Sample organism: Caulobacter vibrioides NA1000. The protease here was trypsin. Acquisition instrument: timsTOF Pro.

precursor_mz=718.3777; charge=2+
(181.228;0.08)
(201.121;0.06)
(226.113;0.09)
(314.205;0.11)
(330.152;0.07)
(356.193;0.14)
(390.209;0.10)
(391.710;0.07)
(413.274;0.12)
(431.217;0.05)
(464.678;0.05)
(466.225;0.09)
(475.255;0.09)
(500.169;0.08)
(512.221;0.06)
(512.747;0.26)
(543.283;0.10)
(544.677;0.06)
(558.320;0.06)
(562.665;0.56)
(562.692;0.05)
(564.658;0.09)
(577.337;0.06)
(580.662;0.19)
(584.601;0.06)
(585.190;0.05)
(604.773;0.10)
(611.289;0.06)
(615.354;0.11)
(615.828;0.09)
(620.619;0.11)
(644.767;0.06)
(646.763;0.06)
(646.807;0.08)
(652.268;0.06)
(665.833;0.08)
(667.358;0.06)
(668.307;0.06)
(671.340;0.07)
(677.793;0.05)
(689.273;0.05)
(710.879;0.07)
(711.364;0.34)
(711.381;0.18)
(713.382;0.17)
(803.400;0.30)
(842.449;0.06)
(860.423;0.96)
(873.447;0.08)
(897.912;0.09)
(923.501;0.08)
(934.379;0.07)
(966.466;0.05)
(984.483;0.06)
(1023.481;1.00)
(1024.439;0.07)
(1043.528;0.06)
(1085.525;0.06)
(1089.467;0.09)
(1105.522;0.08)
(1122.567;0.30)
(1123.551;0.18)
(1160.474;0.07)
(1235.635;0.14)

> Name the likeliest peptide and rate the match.
TVLVYGPNTTNTR
Match probability: 99%

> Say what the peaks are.
m/z 201.121: b2
m/z 314.205: b3
m/z 390.209: y3
m/z 413.274: b4
m/z 558.320: b5-H2O
m/z 615.354: b6-H2O
m/z 803.400: y7
m/z 860.423: y8
m/z 1023.481: y9
m/z 1105.522: y10-NH3
m/z 1235.635: y11

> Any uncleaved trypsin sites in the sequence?
It has none.

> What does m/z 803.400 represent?
Identity of m/z 803.400: y7 - the last 7 residues (PNTTNTR), charge 1+.

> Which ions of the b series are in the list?
b2, b3 and b4.

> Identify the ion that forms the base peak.
m/z 1023.481 = y9; the last 9 residues (YGPNTTNTR), charge 1+.